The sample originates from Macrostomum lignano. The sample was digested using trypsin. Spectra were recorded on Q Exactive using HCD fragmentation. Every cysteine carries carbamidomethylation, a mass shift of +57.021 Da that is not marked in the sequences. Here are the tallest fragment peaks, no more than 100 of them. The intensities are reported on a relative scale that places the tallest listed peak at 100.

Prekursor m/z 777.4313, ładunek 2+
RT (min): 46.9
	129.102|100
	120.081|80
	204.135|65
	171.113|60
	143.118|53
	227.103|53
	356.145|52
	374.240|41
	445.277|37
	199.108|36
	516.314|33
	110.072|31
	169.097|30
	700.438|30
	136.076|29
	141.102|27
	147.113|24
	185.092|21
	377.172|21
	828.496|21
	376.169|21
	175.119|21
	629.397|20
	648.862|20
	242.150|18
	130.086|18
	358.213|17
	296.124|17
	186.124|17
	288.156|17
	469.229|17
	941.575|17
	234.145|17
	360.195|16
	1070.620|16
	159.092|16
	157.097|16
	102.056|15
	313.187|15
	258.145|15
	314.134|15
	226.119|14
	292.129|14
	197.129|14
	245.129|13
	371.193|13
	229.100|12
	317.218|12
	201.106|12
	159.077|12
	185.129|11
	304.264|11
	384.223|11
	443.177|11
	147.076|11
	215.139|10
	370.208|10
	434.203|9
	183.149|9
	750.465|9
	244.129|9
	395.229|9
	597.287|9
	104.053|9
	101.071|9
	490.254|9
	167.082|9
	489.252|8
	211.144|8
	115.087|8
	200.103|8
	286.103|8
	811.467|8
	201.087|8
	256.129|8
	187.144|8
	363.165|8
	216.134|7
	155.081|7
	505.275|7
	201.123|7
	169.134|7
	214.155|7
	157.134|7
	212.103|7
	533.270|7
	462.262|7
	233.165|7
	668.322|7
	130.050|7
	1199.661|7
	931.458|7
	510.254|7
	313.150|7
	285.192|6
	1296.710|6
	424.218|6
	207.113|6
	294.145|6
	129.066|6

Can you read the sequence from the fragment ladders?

The precursor ion (m/z 777.4313, charge 2+) has a neutral mass of 1552.848 Da.

y-ion series, C-terminus onward, starting at 19.018 (water plus a proton):
y1 147.113: +128.095 = K
y2 204.135: +57.022 = G
y3 317.218: +113.083 = L/I
y4 374.240: +57.022 = G
y5 445.277: +71.037 = A
y6 516.314: +71.037 = A
y7 629.397: +113.083 = L/I
y8 700.438: +71.041 = A
y9 828.496: +128.058 = Q
y10 941.575: +113.079 = L/I
y11 1070.620: +129.045 = E
y12 1199.661: +129.041 = E
y13 1296.710: +97.049 = P
Remaining mass between the last y ion and MH+: 257.15 = a gap consistent with E + K, or R + T

For the b series, read from the N-terminus and start from a proton (1.007):
b2 171.113: +170.106 = a gap consistent with A + V, or G + L/I
b3 258.145: +87.032 = S

Together the steps give {170.106}SPEELQALAAGLGK, with each open stretch written as its mass. L is written for L/I.

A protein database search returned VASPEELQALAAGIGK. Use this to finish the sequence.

- VA: calculated 170.106, observed 170.106
Total: 1552.846 Da calculated, 1552.848 Da from the precursor.

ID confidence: 99%
Fragment ions: y1-H2O at 129.102; y2 at 204.135; b2 at 171.113; a2 at 143.118; int. PEE at 356.145; y4 at 374.240; y5 at 445.277; y6 at 516.314; y8 at 700.438; y1 at 147.113; y9 at 828.496; y7 at 629.397; y13^2 at 648.862; int. AGI at 242.150; y1-NH3 at 130.086; int. SPE-H2O at 296.124; y2-H2O at 186.124; int. PEEL at 469.229; y10 at 941.575; y11 at 1070.620; E immonium at 102.056; int. LQA at 313.187; b3 at 258.145; int. SPE at 314.134; int. ELQ at 371.193; y3 at 317.218; int. QALA at 384.223; int. SPEE at 443.177; int. PEELQ at 597.287; Q immonium at 101.071; int. AAG at 200.103; y9-NH3 at 811.467; int. ASP at 256.129; int. PEELQA at 668.322; y12 at 1199.661; y13 at 1296.710